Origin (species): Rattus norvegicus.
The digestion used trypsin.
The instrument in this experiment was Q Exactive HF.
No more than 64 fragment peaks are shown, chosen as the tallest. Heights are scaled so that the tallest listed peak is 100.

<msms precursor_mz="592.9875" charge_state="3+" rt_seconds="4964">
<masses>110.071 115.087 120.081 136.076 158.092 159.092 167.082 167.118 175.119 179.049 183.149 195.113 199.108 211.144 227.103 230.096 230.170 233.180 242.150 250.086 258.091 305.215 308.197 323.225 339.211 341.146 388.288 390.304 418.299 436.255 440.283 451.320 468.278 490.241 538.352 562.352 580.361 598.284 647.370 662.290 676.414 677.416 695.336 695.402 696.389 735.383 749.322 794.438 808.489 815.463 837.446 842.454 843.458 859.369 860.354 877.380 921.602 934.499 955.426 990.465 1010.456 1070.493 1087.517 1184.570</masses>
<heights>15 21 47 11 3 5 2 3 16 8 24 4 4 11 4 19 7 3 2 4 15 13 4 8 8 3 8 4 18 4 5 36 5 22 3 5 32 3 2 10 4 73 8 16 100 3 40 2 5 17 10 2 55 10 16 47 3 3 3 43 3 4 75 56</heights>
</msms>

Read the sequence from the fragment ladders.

The precursor's neutral mass is 1775.941 Da, given m/z 592.9875 and charge 3+.

From the C-terminus, the y series, with water plus one proton (19.018) as its origin:
y1 451.320: +432.302 = K(+304.21)
y2 580.361: +129.041 = E
y3 677.416: +97.055 = P
y4 837.446: +160.030 = C(+57.02)
y5 934.499: +97.053 = P
Whole peptide (MH+) minus the last y ion: 842.45 = an open gap

b ions: N-terminus first, starting mass one proton (1.007):
b1 418.299: +417.292 = L/I with the terminal +304.21
b3 696.389: +278.090 = possibly D + Y, or F + M, or M + M(+15.99) (order not shown)
b4 843.458: +147.069 = F

That gives (+304.21)-L(278.090 Da)FPC(+57.02)PEK(+304.21); these steps do not settle the rest. L is written for L/I.

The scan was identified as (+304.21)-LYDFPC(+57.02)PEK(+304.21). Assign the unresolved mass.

YD weighs 278.090, for the gap of 278.090.
Its calculated mass is 1775.941 Da, and the precursor gives 1775.941.

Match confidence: secure
Interpreted peaks: 451.320 (y(1)), 580.361 (y(2)), 677.416 (y(3)), 339.211 (y(3)^2), 837.446 (y(4)), 934.499 (y(5)), 418.299 (b(1)), 696.389 (b(3)), 843.458 (b(4)), 562.352 (y(2)-H2O), 390.304 (a(1)), 815.463 (a(4)), 120.081 (Imm-F), 136.076 (Imm-Y), 305.215 (cleaved tag)